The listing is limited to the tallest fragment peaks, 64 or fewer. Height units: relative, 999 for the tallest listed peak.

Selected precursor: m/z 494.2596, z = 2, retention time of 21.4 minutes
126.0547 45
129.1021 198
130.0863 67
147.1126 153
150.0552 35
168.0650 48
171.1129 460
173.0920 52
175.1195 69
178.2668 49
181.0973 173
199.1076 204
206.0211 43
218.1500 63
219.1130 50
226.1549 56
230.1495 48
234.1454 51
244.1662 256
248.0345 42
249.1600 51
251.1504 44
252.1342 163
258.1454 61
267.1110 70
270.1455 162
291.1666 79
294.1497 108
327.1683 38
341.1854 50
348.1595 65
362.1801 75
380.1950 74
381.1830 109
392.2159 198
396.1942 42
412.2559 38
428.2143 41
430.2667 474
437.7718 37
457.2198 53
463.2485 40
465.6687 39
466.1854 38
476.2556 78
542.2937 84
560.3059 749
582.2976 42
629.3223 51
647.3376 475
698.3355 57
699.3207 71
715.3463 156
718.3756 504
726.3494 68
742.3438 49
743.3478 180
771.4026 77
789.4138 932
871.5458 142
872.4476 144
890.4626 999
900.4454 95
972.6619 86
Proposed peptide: PTAASPATGSK
Conf.: 99%
Monoisotopic mass: 986.5033 Da
Bonds covered: 10 of 10
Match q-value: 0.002
Protein match: 2-oxoglutarate dehydrogenase complex component E1 (g.37313, A0A1B6F0F5)
Measured neutral mass: 986.505 Da
Order not fixed by the main ion series: none
Peaks accounted for: [(129.1021, "y1-18"), (130.0863, "y1-17"), (147.1126, "y1"), (171.1129, "a2"), (173.0920, "internal TA"), (181.0973, "b2-18"), (199.1076, "b2"), (234.1454, "y2"), (252.1342, "b3-18"), (270.1455, "b3"), (291.1666, "y3"), (327.1683, "internal AASP"), (341.1854, "b4"), (392.2159, "y4"), (428.2143, "b5"), (463.2485, "y5"), (542.2937, "y6-18"), (560.3059, "y6"), (629.3223, "y7-18"), (647.3376, "y7"), (718.3756, "y8"), (771.4026, "y9-18"), (789.4138, "y9"), (872.4476, "y10-18"), (890.4626, "y10")]

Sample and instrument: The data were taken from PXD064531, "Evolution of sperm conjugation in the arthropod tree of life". Sample conditions: organism: Lepyronia quadrangularis; material: spermatostyles (pooled from several males); extract: SDS-PAGE gel slice, in-gel tryptic digest; fraction: gel slice 2. The digest was prepared with trypsin. Measured on Orbitrap Fusion Lumos.